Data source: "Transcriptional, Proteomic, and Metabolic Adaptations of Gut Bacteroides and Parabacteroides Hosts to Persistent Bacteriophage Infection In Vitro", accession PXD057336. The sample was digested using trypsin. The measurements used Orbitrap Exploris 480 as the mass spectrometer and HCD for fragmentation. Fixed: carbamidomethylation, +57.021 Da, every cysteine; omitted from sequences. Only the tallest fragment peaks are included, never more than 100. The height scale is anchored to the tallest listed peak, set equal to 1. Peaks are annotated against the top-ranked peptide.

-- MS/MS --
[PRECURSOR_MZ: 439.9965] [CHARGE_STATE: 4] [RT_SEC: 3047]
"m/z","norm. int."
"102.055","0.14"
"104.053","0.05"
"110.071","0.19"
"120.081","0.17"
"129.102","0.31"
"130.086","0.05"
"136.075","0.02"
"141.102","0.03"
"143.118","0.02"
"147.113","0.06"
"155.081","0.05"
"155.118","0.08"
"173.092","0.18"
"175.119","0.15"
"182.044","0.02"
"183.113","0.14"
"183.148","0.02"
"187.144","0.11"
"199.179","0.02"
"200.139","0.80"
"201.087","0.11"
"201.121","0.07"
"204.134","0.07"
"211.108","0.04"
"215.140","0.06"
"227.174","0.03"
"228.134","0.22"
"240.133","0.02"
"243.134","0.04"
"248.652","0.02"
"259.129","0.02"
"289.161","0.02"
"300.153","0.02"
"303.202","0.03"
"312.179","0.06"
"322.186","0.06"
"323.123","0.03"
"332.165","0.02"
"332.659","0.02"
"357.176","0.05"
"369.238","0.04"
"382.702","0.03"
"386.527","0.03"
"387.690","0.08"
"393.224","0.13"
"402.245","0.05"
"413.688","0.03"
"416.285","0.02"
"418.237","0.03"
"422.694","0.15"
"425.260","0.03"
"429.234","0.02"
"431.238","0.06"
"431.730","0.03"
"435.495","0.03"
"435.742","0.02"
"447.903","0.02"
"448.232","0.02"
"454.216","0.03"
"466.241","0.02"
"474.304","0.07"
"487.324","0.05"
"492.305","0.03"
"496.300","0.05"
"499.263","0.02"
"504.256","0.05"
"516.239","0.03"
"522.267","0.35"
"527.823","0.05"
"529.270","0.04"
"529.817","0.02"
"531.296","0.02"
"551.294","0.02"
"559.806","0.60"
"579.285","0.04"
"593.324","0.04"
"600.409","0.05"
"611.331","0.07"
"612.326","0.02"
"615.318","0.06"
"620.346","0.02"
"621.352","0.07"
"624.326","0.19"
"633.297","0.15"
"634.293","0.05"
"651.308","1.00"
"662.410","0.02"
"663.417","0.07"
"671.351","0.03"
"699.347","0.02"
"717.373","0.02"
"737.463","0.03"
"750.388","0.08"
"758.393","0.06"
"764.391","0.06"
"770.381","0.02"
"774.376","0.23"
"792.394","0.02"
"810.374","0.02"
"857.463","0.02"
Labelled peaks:
147.113 → y1
204.134 → y2
303.202 → y3
416.285 → y4
487.324 → y5
600.409 → y6
737.463 → y7
369.238 → y7++
474.304 → y9++
466.241 → b4
810.374 → b7
454.216 → b8++
579.285 → b10++
386.527 → b10+++
671.351 → b12++
447.903 → b12+++
129.102 → y1-H2O
130.086 → y1-NH3
529.817 → y10-H2O++
448.232 → b4-H2O
332.165 → b6-H2O++
332.659 → b6-NH3++
435.495 → precursor-H2O++++
435.742 → precursor-NH3++++
102.055 → imm. E
110.071 → imm. H
Rank 1: HKAENTEPLHIALVGK (0.90)
Modified residues: none; Elemental formula: C78H129N23O23; Theoretical neutral mass: 1755.9632 Da; Share of listed intensity explained: 17%; Protein match: CTP synthase (pyrG, A0A6N2SFB1); Location: 287-302; Organism: Bacteroides intestinalis
Likely co-fragmented peptide: NLEEAFR, 2+, precursor 439.72. Ions: y1 175.119, b2 228.134, y2 322.186, b3 357.176, y3 393.224, y4 522.267, y5 651.308, y6 764.391